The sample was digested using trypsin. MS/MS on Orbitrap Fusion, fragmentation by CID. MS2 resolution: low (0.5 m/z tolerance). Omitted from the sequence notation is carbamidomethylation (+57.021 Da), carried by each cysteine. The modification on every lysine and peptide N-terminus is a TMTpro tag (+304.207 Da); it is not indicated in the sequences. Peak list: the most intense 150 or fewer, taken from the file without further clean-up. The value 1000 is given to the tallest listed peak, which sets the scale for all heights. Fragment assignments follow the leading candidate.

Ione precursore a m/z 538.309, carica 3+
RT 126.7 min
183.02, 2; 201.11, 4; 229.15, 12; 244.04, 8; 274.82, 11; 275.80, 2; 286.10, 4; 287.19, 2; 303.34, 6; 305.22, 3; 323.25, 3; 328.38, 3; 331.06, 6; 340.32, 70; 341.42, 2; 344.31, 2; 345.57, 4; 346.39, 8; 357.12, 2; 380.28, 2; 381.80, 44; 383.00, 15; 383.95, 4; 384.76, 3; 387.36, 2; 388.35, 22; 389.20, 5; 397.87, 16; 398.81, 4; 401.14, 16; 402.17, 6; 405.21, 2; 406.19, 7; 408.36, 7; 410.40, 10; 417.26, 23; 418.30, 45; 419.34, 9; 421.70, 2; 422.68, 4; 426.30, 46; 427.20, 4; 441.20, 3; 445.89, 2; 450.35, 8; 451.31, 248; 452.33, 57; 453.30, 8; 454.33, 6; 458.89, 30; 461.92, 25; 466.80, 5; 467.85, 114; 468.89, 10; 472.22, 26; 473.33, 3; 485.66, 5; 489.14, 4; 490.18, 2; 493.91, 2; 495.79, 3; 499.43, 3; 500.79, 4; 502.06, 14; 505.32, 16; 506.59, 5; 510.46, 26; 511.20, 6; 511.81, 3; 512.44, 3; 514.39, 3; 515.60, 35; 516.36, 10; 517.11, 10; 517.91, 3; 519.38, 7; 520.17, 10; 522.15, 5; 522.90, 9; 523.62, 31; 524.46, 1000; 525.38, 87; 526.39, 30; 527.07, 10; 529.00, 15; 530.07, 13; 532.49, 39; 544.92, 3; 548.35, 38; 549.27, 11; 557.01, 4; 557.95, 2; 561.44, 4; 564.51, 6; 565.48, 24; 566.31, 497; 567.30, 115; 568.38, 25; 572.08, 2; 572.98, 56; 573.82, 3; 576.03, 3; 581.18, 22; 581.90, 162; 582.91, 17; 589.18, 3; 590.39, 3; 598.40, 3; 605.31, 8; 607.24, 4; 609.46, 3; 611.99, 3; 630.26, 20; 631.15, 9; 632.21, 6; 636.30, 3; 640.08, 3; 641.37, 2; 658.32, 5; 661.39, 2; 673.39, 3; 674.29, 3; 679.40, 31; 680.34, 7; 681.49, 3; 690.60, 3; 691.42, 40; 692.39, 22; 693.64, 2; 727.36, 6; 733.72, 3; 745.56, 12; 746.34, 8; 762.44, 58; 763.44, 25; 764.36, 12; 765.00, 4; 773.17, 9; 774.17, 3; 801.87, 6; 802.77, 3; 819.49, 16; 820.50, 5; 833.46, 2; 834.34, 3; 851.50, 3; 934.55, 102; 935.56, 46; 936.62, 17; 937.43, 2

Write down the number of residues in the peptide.
Number of residues: 9.

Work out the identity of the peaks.
451.31 y1+ +K, 566.31 y2+ +D, 679.40 y3+ +L, 340.32 y3++, 426.30 y5++ +GD, 461.92 y6++ +A, 418.30 b1+ +I, 691.42 b3+ +SW, 762.44 b4+ +A, 381.80 b4++, 934.55 b6+ +GD, 467.85 b6++, 524.46 b7++ +L, 581.90 b8++ +D, 548.35 y2-H2O+, 417.26 y5-H2O++, 458.89 b6-H2O++, 572.98 b8-H2O++, 419.34 b1+ 13C, 452.33 y1+ 13C, 549.27 y2-H2O+ 13C, 567.30 y2+ 13C, 680.34 y3+ 13C, 692.39 b3+ 13C, 763.44 b4+ 13C, 935.56 b6+ 13C

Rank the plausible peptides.
ISWAGDLDK (high)